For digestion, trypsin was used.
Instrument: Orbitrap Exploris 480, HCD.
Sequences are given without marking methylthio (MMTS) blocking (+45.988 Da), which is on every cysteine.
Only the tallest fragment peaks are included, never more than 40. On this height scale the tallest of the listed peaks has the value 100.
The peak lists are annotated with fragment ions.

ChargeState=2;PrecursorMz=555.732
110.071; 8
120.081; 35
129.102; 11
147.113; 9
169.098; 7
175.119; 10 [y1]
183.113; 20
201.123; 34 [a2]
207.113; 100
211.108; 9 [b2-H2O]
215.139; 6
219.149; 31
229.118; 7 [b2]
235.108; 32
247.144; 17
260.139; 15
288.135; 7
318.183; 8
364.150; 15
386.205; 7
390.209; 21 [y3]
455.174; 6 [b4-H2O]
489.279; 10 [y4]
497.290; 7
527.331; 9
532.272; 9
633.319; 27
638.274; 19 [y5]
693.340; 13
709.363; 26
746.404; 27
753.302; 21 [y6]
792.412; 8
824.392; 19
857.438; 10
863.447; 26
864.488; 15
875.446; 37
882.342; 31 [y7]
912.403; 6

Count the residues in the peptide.
9 residues in total.

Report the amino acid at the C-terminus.
The residue is arginine (R).

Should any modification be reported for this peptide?
No, there is none to report.

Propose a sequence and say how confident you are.
EVEDCVTNR (confident)